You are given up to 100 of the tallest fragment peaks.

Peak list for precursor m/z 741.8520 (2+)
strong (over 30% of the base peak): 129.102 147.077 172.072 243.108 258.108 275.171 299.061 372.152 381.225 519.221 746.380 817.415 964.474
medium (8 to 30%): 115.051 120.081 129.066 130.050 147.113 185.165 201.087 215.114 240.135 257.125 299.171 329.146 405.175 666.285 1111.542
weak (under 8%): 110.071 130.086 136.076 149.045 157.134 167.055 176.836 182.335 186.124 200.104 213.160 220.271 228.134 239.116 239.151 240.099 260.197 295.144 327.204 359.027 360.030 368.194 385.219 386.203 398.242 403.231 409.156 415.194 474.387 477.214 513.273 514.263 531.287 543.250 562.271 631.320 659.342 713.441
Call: (carb)-AGAEFFASQQQKQ
Reliability: fairly confident, 90%
Mods: carbamylation on the N-terminus; Formula: C64H95N19O22; Monoisotopic mass: 1481.6899 Da; Precursor mass error: -0.3 ppm; Explained intensity: 66%; Source protein: Putative glyoxalase/bleomycin resistance protein/dioxygenase (NVIE_025150, A0A060HJQ9); Measured neutral mass: 1481.689 Da; Order taken from the database: none
Peak annotations: b4+ 372.152, b2+ 172.072, b3+ 243.108, internal GAE 258.108, y2+ 275.171, y7+ 817.415, y1+ 147.077, b5+ 519.221, y6+ 746.380, y8+ 964.474, a3+ 215.114, y9+ 1111.542, y1-H2O+ 129.066, immonium F 120.081, b1+ 115.051, internal AE 201.087, y1-NH3+ 130.050, internal GAEF 405.175, internal QQ 257.125, b6+ 666.285, y3+ 403.231, y4+ 531.287, y4-NH3+ 514.263, y3-H2O+ 385.219, internal ASQQ 415.194, y3-NH3+ 386.203, y5+ 659.342, internal GAE-H2O 240.099, internal FF 295.144

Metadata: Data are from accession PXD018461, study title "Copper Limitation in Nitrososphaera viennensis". Sample organism: Nitrososphaera viennensis EN76. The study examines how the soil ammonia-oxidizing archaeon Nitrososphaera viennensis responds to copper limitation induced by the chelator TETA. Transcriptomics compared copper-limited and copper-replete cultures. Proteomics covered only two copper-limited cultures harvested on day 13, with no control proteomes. Experimental condition: strain: EN76; material: cells; treatment: copper limitation (TETA chelator); time: 13 days; extract: TRIzol protein extract. Proteins were digested with trypsin. The peptides were measured on Q Exactive Plus. Peaks come from MaxQuant's processed lists, in which most multiply charged fragments are given as 1+.